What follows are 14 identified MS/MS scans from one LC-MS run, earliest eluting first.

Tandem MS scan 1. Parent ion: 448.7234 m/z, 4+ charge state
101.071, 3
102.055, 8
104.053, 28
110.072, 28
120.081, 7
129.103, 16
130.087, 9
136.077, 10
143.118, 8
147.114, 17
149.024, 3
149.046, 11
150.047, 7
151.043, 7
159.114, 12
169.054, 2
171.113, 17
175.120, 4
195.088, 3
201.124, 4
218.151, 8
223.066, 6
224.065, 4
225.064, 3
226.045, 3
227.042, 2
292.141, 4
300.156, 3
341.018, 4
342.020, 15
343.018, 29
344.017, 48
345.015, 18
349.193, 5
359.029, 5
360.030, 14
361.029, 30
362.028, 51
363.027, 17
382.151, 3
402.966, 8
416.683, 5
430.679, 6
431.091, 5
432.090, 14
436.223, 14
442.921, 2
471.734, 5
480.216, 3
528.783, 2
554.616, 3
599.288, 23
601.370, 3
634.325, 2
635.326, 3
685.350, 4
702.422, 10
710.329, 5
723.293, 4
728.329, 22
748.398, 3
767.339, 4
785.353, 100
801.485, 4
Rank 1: MPGHMGNEHVTIQNVK
Certainty: probable
Lower-ranked matches: none
Modified residues: none | Molecular formula: C75H122N24O23S2 | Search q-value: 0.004
Ions assigned:
immonium Q: 101.07
immonium E: 102.06
immonium M: 104.05
immonium H: 110.07
y1-H2O: 129.10
y1-NH3: 130.09
y1: 147.11
y5: 601.37
y12++: 685.35
y6: 702.42
y7: 801.49
Probably co-isolated: LGEYSMAK [z=2] - b2 171.11, y2 218.15, b3 300.16, y3 349.19, y4 436.22, y5 599.29, y6 728.33, y7 785.35

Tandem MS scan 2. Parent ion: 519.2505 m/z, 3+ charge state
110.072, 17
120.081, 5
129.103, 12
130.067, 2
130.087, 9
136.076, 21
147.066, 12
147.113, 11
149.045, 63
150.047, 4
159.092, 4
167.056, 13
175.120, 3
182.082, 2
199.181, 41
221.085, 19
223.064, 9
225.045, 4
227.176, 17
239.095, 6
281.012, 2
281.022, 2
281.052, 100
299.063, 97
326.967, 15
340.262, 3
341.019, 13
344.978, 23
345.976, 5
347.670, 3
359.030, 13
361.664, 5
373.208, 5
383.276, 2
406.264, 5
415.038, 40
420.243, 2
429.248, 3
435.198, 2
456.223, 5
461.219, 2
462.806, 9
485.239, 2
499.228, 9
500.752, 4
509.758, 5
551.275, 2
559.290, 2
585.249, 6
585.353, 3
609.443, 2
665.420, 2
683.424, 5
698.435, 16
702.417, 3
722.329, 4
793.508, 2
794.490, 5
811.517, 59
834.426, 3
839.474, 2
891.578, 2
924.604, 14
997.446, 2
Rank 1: RPSDEHFQWPEK
Certainty: probable
Lower-ranked matches: none
Modified residues: none | Molecular formula: C70H98N20O21 | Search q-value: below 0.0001
Ions assigned:
immonium H: 110.07
immonium F: 120.08
y1-H2O: 129.10
y2-NH3++: 130.07
y1-NH3: 130.09
y1: 147.11
immonium W: 159.09
b6++: 361.66
y3: 373.21
b7++: 435.20
b4: 456.22
b8++: 499.23
y4: 559.29
b6: 722.33
y6: 834.43
b8: 997.45
Probably co-isolated: IILLRPNAK [z=2] - b2 227.18, b3 340.26, y4 429.25, b5 609.44, y6 698.44, y7 811.52, b8 891.58, y8 924.60

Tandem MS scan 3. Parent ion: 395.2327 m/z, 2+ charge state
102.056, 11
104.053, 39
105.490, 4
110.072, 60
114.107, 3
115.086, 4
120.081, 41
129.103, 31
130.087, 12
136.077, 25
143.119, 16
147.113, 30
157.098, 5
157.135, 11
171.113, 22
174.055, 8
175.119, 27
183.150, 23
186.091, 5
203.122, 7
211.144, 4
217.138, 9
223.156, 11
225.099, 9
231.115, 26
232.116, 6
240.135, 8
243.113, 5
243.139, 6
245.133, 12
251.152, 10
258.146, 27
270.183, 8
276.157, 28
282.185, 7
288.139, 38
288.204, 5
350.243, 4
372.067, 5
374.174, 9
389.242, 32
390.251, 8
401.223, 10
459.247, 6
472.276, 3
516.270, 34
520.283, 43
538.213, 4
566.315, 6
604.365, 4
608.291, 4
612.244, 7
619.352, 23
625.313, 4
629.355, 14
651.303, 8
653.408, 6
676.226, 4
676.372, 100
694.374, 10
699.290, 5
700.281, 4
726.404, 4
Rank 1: LGVMLEK
Certainty: confident
Lower-ranked matches: none
Modified residues: none | Molecular formula: C35H64N8O10S | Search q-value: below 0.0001
Ions assigned:
immonium E: 102.06
immonium M: 104.05
y1-H2O: 129.10
y1-NH3: 130.09
a2: 143.12
y1: 147.11
int GV: 157.10
b2: 171.11
int VM-CO: 203.12
int ML-CO: 217.14
int VM: 231.12
int ML: 245.13
y2-H2O: 258.15
b3: 270.18
y2: 276.16
int GVM: 288.14
int MLE: 374.17
y3: 389.24
b4: 401.22
y4: 520.28
y5: 619.35
y6: 676.37
Probably co-isolated: EFSHESMPIGFHR [z=4] - y1 175.12, y3 459.25, y4 516.27, y5 629.36, y6 726.40

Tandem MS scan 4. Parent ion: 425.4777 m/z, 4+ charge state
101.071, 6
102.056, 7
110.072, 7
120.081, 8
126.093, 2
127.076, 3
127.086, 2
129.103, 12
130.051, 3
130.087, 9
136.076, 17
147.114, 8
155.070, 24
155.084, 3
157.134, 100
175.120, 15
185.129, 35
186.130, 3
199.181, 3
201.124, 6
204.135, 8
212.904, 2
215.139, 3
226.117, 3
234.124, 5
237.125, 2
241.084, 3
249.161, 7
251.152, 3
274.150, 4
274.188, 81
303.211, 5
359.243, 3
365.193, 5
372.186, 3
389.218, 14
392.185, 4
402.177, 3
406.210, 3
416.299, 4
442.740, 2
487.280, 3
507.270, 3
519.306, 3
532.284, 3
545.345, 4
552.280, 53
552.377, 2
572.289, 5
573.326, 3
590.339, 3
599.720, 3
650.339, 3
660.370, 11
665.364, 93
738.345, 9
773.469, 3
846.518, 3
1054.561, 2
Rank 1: TYHLGPQEIDEIRK
Certainty: probable
Lower-ranked matches: none
Modified residues: none | Molecular formula: C75H119N21O24 | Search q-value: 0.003
Ions assigned:
immonium Q: 101.07
immonium E: 102.06
immonium H: 110.07
y1-H2O: 129.10
y1-NH3: 130.09
immonium Y: 136.08
y1: 147.11
a2: 237.13
y2: 303.21
b3: 402.18
y3: 416.30
y7-H2O++: 442.74
y8-NH3++: 507.27
y4: 545.35
b5: 572.29
y5: 660.37

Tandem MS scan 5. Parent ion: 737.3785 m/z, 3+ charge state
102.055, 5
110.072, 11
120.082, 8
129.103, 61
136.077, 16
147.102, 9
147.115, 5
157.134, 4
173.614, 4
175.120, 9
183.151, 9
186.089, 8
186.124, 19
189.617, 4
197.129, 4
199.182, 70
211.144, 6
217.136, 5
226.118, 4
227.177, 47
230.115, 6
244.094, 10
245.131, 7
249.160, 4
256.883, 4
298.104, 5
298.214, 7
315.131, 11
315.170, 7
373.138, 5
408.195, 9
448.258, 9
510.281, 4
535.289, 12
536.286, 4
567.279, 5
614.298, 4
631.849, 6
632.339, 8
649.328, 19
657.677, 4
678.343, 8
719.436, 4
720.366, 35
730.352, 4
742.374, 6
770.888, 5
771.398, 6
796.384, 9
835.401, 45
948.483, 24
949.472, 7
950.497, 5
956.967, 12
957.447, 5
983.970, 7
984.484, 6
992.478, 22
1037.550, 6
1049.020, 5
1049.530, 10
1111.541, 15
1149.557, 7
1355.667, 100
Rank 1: ILANEEGKPFYLDANSATTR
Certainty: confident
Lower-ranked matches: none
Modified residues: none | Molecular formula: C97H152N26O33 | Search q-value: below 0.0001
Ions assigned:
immonium E: 102.06
immonium F: 120.08
immonium Y: 136.08
y1: 175.12
int AN: 186.09
int GK: 186.12
a2: 199.18
int PF-CO: 217.14
b2: 227.18
int NE: 244.09
int PF: 245.13
b3: 298.21
int ANE: 315.13
int EGK: 315.17
int NEE: 373.14
int PFY: 408.20
y4: 448.26
y5: 535.29
int KPFY: 536.29
y6: 649.33
y12++: 678.34
y7: 720.37
y13++: 742.37
y14++: 770.89
y8: 835.40
y9: 948.48
y17++: 956.97
y18-NH3++: 983.97
y18++: 992.48
y19++: 1049.02
y19++ isotope: 1049.53
y10: 1111.54
y12: 1355.67

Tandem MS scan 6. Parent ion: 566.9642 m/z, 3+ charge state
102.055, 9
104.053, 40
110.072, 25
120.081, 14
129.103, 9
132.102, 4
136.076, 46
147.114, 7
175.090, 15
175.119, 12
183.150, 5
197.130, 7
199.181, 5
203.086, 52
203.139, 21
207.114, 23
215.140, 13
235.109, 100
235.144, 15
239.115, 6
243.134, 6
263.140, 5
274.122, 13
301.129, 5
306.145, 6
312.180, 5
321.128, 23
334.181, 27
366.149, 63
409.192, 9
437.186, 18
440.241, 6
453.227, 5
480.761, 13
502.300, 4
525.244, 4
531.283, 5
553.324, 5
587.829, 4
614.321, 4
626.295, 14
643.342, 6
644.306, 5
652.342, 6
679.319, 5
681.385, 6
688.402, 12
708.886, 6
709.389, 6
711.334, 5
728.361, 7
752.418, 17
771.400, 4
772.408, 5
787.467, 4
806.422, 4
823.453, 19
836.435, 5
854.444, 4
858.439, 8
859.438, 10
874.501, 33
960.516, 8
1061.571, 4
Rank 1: KDAELGNISSNYFLK
Certainty: probable
Lower-ranked matches: none
Modified residues: none | Molecular formula: C76H119N19O25 | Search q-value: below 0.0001
Ions assigned:
immonium E: 102.06
immonium F: 120.08
y1-H2O: 129.10
immonium Y: 136.08
y1: 147.11
y5-NH3++: 334.18
b6: 614.32
b7-NH3: 711.33
b7: 728.36
y6: 771.40
y7: 858.44

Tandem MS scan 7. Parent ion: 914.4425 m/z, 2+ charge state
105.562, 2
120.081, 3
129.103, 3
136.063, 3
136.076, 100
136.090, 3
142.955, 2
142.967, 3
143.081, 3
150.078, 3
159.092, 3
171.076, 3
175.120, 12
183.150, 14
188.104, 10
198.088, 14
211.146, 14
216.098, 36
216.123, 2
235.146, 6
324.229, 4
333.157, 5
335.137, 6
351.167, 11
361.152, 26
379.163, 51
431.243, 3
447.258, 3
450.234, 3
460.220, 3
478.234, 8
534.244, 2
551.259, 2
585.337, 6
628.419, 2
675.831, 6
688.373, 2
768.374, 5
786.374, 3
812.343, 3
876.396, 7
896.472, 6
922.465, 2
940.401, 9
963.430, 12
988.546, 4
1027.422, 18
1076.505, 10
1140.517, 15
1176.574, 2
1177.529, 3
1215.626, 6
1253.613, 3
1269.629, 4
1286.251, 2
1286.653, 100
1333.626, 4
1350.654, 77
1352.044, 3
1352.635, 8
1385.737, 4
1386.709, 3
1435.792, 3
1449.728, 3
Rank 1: NTYVPILSGANM[Oxidation]NFDR
Certainty: confident
Lower-ranked matches: none
Modified residues: oxidation on M12 | Molecular formula: C79H122N22O26S | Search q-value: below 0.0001
Ions assigned:
immonium F: 120.08
immonium Y: 136.08
y1: 175.12
int PI-CO: 183.15
a2: 188.10
b2-H2O: 198.09
int PI: 211.15
b2: 216.10
int PIL: 324.23
a3: 351.17
b3-H2O: 361.15
b3: 379.16
a4: 450.23
b4-H2O: 460.22
b4: 478.23
y4-NH3: 534.24
y4: 551.26
y12++: 675.83
b6: 688.37
y6: 812.34
y8-CH4SO: 876.40
y8: 940.40
y9-CH4SO: 963.43
y9: 1027.42
y10: 1140.52
y11: 1253.61
y12-CH4SO: 1286.65
y12-NH3: 1333.63
y12: 1350.65
y13: 1449.73

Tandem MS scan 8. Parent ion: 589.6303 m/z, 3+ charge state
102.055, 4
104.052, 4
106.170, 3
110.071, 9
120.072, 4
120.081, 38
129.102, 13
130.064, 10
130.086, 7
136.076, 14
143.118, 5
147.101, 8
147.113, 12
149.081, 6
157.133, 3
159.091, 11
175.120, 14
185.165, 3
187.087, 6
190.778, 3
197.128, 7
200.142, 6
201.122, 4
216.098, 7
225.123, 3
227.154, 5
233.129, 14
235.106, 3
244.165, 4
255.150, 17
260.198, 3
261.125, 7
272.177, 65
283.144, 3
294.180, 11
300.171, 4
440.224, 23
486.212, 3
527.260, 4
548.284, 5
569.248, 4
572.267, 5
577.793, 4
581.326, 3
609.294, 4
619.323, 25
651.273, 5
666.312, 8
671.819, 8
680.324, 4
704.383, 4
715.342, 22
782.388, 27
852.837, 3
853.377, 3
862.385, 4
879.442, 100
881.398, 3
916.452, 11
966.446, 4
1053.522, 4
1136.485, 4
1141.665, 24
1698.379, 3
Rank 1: [Gln->pyro-Glu]-QLISGMTHHLGWEFK
Certainty: confident
Lower-ranked matches: none
Modified residues: cyclisation to pyroglutamate on the N-terminus | Molecular formula: C82H119N21O21S | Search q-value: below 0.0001
Ions assigned:
immonium E: 102.06
immonium M: 104.05
immonium H: 110.07
immonium F: 120.08
y1-H2O: 129.10
y1-NH3: 130.09
y1: 147.11
immonium W: 159.09
a2: 197.13
b2: 225.12
y2: 294.18
y8++: 527.26
y9++: 577.79
y4: 609.29
y5: 666.31
y11++: 671.82
y12++: 715.34
y7: 916.45
y8: 1053.52

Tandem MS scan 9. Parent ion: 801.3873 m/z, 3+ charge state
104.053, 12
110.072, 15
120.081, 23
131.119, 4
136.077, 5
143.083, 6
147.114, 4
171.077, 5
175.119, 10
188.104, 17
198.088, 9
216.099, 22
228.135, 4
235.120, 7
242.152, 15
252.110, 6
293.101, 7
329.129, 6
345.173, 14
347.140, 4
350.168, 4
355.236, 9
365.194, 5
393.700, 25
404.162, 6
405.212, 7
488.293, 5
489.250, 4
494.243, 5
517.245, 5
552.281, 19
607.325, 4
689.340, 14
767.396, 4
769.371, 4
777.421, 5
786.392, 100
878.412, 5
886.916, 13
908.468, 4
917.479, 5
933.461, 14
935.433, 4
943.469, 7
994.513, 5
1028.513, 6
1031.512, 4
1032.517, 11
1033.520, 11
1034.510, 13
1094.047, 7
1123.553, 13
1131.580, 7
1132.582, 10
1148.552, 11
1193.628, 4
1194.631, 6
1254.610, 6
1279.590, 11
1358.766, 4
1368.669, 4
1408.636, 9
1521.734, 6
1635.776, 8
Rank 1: NTMGLIHNLEMNTFPHFTER
Certainty: confident
Lower-ranked matches: none
Modified residues: none | Molecular formula: C105H160N30O31S2 | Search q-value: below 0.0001
Ions assigned:
immonium M: 104.05
immonium H: 110.07
immonium F: 120.08
y1: 175.12
a2: 188.10
b2-H2O: 198.09
b2: 216.10
int NL: 228.14
int PH: 235.12
int HN: 252.11
b3-H2O: 329.13
y5++: 345.17
b3: 347.14
int IHN: 365.19
y6++: 393.70
b4: 404.16
y3: 405.21
b9-NH3++: 489.25
b5: 517.25
y4: 552.28
y5: 689.34
b7: 767.40
y6-NH3: 769.37
y6: 786.39
y14-NH3++: 878.41
y14++: 886.92
y7: 933.46
y15++: 943.47
b9: 994.51
y17++: 1028.51
y8: 1034.51
b10: 1123.55
y9: 1148.55
b11: 1254.61
y10: 1279.59
y11: 1408.64
y12: 1521.73
y13: 1635.78

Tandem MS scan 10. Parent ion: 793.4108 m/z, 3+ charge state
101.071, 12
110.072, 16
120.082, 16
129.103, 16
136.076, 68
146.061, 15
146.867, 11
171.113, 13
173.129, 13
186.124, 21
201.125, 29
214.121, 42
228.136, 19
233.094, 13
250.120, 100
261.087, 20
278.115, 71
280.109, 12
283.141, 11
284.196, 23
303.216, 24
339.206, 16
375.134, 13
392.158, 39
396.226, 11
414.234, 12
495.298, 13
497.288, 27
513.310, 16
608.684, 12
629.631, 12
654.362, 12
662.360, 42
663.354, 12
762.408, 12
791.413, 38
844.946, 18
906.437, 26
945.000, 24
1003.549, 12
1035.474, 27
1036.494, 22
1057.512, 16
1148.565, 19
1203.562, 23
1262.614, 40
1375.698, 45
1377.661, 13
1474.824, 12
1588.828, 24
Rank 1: NYNVSLVNVLNLEDEPFDRK
Certainty: confident
Lower-ranked matches: none
Modified residues: none | Molecular formula: C105H164N28O35 | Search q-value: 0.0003
Ions assigned:
immonium F: 120.08
y1-H2O: 129.10
immonium Y: 136.08
int SL-CO: 173.13
int NV-CO: 186.12
int SL: 201.13
int NV: 214.12
int LN: 228.14
a2: 250.12
b2-NH3: 261.09
b2: 278.12
y2: 303.22
b3-NH3: 375.13
b3: 392.16
int NVSL: 414.23
y5: 662.36
y6: 791.41
y7: 906.44
y8: 1035.47
y9: 1148.57
y10: 1262.61
y11: 1375.70
y13: 1588.83

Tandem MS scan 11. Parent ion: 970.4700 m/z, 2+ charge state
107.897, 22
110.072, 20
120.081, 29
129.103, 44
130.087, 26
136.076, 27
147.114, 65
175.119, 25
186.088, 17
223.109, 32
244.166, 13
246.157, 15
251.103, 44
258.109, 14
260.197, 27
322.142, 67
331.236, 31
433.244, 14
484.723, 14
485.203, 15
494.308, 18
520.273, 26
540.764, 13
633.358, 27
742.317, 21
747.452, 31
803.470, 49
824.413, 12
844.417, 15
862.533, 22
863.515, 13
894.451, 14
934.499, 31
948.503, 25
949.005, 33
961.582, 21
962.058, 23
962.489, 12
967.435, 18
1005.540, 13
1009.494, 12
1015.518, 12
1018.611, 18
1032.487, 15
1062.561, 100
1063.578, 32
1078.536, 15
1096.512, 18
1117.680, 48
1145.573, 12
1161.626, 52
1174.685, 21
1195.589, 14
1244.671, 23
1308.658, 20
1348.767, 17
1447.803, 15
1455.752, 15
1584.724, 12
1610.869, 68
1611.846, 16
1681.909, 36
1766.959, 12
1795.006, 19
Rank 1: SYAYFM[Oxidation]VGAMGLLSSAGAK
Certainty: confident
Lower-ranked matches: none
Modified residues: oxidation on M6 | Molecular formula: C87H134N20O26S2 | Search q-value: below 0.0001
Ions assigned:
immonium F: 120.08
y1-H2O: 129.10
y1-NH3: 130.09
immonium Y: 136.08
y1: 147.11
a2: 223.11
b2: 251.10
b3: 322.14
y5: 433.24
b4: 485.20
y6: 520.27
y7: 633.36
y9: 803.47
y10: 934.50
y11: 1005.54
y12: 1062.56
y13: 1161.63
y14-CH4SO: 1244.67
y14: 1308.66
y15: 1455.75

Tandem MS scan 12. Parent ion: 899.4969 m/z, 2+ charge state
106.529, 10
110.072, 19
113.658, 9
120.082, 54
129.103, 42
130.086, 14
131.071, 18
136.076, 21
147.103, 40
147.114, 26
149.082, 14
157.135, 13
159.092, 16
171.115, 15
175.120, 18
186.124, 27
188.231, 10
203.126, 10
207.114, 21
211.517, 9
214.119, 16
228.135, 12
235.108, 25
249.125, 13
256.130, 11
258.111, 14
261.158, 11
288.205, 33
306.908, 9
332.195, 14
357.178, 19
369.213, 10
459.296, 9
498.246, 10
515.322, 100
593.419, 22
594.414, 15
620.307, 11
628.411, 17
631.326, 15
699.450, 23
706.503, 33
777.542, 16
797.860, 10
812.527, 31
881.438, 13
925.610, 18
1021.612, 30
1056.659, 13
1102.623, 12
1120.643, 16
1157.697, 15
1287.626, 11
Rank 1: AYFTSATMIIAIPTGIK
Certainty: confident
Lower-ranked matches: none
Modified residues: none | Molecular formula: C84H136N18O23S | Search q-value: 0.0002
Ions assigned:
immonium F: 120.08
y1-H2O: 129.10
y1-NH3: 130.09
immonium Y: 136.08
y1: 147.11
a2: 207.11
b2: 235.11
int PTG: 256.13
int IPTG: 369.21
y5: 515.32
y6: 628.41
y7: 699.45
y8: 812.53
y9: 925.61
y10: 1056.66
y11: 1157.70

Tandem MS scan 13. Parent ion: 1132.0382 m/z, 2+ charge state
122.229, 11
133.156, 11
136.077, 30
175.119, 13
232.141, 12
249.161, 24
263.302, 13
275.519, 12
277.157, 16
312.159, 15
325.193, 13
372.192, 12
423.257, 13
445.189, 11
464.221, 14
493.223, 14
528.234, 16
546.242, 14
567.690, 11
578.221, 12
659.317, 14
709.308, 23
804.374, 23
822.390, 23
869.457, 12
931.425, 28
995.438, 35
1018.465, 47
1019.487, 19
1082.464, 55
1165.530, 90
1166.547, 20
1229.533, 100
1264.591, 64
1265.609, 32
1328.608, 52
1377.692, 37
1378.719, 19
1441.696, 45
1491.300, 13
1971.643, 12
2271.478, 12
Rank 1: YLDTDTLLVFSPM[Oxidation]NEFEGR
Certainty: confident
Lower-ranked matches: none
Modified residues: oxidation on M13 | Molecular formula: C101H151N23O34S | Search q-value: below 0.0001
Ions assigned:
immonium Y: 136.08
y1: 175.12
y2: 232.14
a2: 249.16
b2: 277.16
b4: 493.22
b6: 709.31
b7-H2O: 804.37
b7: 822.39
y8: 995.44
y9-CH4SO: 1018.47
y9: 1082.46
y10-CH4SO: 1165.53
y10: 1229.53
y11: 1328.61
y12-CH4SO: 1377.69
y12: 1441.70

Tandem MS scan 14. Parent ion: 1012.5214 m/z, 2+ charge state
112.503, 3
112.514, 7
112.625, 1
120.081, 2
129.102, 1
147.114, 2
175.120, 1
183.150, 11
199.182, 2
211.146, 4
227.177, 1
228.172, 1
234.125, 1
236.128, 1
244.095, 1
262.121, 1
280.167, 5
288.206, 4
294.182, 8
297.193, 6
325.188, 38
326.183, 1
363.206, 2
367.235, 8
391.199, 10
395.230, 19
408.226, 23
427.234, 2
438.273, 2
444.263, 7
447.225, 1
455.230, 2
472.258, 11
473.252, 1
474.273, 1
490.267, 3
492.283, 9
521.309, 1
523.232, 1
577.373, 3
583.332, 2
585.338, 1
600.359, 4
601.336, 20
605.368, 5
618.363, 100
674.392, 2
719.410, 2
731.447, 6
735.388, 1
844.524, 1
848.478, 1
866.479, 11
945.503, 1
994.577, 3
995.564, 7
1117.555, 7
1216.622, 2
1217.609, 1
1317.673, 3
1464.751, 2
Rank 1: ILGEFFTVGDQLTEADIR
Certainty: probable
Lower-ranked matches: none
Modified residues: none | Molecular formula: C91H142N22O30 | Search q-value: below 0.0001
Ions assigned:
immonium F: 120.08
y1: 175.12
a2: 199.18
b2: 227.18
y2: 288.21
b4-H2O: 395.23
y4: 474.27
y8: 945.50
y10: 1117.56
y11: 1216.62
y12: 1317.67
y13: 1464.75

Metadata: The sample was taken from Saccharomyces cerevisiae. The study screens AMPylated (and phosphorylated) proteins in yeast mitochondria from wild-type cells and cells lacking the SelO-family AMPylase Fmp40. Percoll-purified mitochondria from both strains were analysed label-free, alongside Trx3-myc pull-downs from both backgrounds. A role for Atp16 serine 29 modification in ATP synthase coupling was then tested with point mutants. Recorded for this sample: material: mitochondria; genotype: wild type; method: Orbitrap Exploris 480, DDA positive mode. Proteins were cut into peptides with trypsin. These are HCD spectra.